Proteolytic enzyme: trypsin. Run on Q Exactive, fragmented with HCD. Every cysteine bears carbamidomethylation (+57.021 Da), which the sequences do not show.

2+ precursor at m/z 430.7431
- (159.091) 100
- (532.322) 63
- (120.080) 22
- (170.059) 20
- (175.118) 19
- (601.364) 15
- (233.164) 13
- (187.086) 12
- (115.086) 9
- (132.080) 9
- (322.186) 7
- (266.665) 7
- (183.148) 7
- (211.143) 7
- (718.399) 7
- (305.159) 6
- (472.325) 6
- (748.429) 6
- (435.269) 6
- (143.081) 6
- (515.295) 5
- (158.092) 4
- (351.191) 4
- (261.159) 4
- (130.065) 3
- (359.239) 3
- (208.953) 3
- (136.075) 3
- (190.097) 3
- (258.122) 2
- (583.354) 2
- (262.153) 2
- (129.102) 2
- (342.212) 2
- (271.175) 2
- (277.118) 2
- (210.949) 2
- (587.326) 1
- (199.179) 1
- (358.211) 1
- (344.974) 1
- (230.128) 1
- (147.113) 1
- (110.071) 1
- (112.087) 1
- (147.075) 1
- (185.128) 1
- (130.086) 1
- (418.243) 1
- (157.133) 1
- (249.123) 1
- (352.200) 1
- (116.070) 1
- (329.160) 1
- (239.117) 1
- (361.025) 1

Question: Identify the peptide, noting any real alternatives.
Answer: AAWPIFR (99%)

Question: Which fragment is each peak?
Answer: y1 +R (175.118); y2 +F (322.186); y3 +I (435.269); y4 +P (532.322); y4++ (266.665); y5 +W (718.399); b2 +AA (143.081); b3 +W (329.160); y1-NH3 (158.092); y2-NH3 (305.159); y3-NH3 (418.243); y4-NH3 (515.295); y5-NH3++ (351.191); a2 (115.086); PI-CO internal (183.148); PI internal (211.143); AW-CO internal (230.128); IF-CO internal (233.164); AW internal (258.122); IF internal (261.159); PIF internal (358.211); imm R-NH3 (112.087); imm F (120.080); imm W (159.091)